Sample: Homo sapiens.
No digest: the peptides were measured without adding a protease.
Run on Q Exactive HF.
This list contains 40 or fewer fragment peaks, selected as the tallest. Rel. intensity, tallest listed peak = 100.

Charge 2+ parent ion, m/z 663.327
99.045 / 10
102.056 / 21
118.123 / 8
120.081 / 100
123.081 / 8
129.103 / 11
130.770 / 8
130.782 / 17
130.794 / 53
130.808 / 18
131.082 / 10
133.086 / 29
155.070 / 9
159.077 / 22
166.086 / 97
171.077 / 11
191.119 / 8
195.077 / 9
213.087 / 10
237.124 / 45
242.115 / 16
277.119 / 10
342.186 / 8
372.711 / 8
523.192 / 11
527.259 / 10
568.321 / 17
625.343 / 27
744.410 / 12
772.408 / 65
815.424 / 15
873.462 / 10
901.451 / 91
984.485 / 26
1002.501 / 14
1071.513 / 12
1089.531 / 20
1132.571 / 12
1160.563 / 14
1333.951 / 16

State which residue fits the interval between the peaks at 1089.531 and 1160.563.
The peaks are 71.032 apart, matching alanine (A) with residue mass 71.037.

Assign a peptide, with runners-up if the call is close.
1. SPRNLGFETSAF (secure)

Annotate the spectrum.
m/z 102.056: imm E
m/z 120.081: imm F
m/z 131.082: internal-SA-CO
m/z 159.077: internal-SA
m/z 166.086: y1
m/z 237.124: y2
m/z 277.119: internal-FE
m/z 568.321: b5
m/z 625.343: b6
m/z 744.410: a7
m/z 772.408: b7
m/z 873.462: a8
m/z 901.451: b8
m/z 984.485: b9-H2O
m/z 1002.501: b9
m/z 1071.513: b10-H2O
m/z 1089.531: b10
m/z 1132.571: a11
m/z 1160.563: b11

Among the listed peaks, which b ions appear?
b5, b6, b7, b8, b9, b10 and b11.

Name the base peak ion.
m/z 120.081 is assigned as imm F, that is, the immonium ion of phenylalanine.

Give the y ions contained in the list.
y1 and y2.